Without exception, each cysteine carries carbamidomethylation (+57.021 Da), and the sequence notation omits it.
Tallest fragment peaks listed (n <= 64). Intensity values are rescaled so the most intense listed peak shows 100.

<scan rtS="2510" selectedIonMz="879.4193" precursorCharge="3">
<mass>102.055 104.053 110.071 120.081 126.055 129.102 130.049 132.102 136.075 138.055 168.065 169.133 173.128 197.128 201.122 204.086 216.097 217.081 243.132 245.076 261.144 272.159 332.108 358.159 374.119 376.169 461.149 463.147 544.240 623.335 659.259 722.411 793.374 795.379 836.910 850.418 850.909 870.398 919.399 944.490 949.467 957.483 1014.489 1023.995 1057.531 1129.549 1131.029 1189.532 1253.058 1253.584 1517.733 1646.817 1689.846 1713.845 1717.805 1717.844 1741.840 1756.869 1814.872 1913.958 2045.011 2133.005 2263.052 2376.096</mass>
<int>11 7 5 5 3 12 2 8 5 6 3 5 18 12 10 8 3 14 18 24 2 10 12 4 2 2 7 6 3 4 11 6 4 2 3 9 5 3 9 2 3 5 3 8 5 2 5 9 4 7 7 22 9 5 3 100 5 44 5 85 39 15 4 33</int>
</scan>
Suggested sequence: SIAITHVHKEEGSEQAPVMSEDEL (confidence 99%)
Theoretical neutral mass: 2635.2436 Da | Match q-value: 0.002 | Species: Mus musculus | Order not shown by the fragments: S1-I2, I4-V7, H8-E11, G12-Q15, S20-E21
Assignments: Imm-E (102.055) | Imm-M (104.053) | Imm-H (110.071) | y_1 (132.102) | int. PV-CO (169.133) | a_2 (173.128) | int. PV (197.128) | b_2 (201.122) | int. SE (217.081) | y_2-H2O (243.132) | int. ED (245.076) | y_2 (261.144) | b_3 (272.159) | int. SED (332.108) | y_3-H2O (358.159) | int. EDE (374.119) | y_3 (376.169) | int. SEDE (461.149) | int. MSED (463.147) | int. PVMSE (544.240) | b_11^2 (623.335) | b_7 (722.411) | b_16-H2O^2 (850.418) | b_16-NH3^2 (850.909) | y_8 (919.399) | b_18^2 (957.483) | b_19-NH3^2 (1014.489) | b_20-H2O^2 (1057.531) | b_21^2 (1131.029) | b_23^2 (1253.058) | b_15 (1646.817) | a_16 (1689.846) | b_16 (1717.844) | b_17 (1814.872) | b_18 (1913.958) | b_19 (2045.011) | b_22 (2376.096)

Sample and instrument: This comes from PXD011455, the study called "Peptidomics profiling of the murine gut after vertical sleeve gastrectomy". The sample was sourced from Mus musculus. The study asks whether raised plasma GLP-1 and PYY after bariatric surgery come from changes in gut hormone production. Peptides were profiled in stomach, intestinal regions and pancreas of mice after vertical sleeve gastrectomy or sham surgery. Experimental condition: extract: 80% acetonitrile supernatant, HLB solid phase extraction, reduced and alkylated peptides. No protease was added before measurement. Instrument | Q Exactive.